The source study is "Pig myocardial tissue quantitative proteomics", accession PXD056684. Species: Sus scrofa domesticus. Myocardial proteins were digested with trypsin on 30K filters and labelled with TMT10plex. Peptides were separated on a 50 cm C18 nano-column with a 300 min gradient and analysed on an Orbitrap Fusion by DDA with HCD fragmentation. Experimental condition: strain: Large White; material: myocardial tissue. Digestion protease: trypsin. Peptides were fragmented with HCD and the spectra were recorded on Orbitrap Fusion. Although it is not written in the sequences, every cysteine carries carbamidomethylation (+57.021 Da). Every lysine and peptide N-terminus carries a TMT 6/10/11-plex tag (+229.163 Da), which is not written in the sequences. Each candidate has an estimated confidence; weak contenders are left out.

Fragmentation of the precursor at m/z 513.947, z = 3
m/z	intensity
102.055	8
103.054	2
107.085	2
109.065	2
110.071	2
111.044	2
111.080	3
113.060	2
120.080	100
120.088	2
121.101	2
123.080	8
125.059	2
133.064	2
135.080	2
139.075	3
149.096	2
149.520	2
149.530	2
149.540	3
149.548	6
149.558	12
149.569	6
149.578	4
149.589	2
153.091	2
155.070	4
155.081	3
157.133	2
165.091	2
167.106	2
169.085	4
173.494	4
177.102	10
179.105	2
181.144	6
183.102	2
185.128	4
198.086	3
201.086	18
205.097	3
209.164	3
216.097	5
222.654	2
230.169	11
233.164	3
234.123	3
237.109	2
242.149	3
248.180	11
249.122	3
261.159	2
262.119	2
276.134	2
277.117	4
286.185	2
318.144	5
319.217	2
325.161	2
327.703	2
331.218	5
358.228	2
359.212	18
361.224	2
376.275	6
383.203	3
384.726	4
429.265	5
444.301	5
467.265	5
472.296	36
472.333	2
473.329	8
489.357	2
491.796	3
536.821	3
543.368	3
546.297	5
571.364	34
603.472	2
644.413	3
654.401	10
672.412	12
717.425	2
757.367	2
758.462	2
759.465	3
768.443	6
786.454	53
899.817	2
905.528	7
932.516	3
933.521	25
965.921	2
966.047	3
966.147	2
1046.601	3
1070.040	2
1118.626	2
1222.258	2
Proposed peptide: EIVTNFLAGFEA
Probability correct: 0.99
Could also be: none found
PTMs: only the fixed ones
Measured neutral mass: 1538.819 Da
Order not fixed by the main ion series: A8-A12
Assigned peaks:
359.212 b(1)
472.296 b(2)
571.364 b(3)
672.412 b(4)
786.454 b(5)
933.521 b(6)
1046.601 b(7)
201.086 y(2)-H2O
654.401 b(4)-H2O
768.443 b(5)-H2O
331.218 a(1)
444.301 a(2)
543.368 a(3)
644.413 a(4)
758.462 a(5)
905.528 a(6)
157.133 int. LA-CO
177.102 int. GF-CO
185.128 int. LA
198.086 int. TN-H2O
205.097 int. GF
216.097 int. TN
233.164 int. FL-CO
234.123 int. NF-CO
242.149 int. LAG
249.122 int. FE-CO
261.159 int. FL
262.119 int. NF
276.134 int. AGF
277.117 int. FE
102.055 imm(E)
120.080 imm(F)
230.169 intact tag